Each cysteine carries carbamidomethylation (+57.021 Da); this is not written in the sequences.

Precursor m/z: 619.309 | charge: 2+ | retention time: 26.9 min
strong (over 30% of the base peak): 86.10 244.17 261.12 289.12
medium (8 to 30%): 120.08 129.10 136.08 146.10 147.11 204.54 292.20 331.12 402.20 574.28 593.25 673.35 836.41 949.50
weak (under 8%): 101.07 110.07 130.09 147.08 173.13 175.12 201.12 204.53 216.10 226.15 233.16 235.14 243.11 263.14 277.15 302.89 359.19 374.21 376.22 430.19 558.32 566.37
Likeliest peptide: [+26.0157]-DFIYVSQDPK (good, 85%); else other (speculative, 15%)
Share of listed intensity explained: 81%
Backbone bonds with an ion: 7 of 9
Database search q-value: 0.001
From protein: Trifunctional enzyme subunit beta, mitochondrial (Hadhb, Q99JY0)
Organism: Mus musculus
Ion assignments:
imm L/I 86.10
imm Q 101.07
imm F 120.08
y1-H2O 129.10
y1-NH3 130.09
imm Y 136.08
y1 147.11
int SQ 216.10
y2-H2O 226.15
int YV-CO 235.14
y2 244.17
a2 261.12
int YV 263.14
int IY 277.15
b2 289.12
int SQD 331.12
y3 359.19
a3 374.21
int IYV 376.22
b3 402.20
int VSQD 430.19
y5 574.28
y6 673.35
y7 836.41
y8 949.50

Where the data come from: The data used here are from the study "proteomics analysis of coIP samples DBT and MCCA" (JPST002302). Sample origin: Mus musculus. Conditions of this sample: genotype: wild type; treatment: IgG control pull-down. Digestion was done with trypsin. The measurements used Q Exactive as the mass spectrometer and HCD for fragmentation.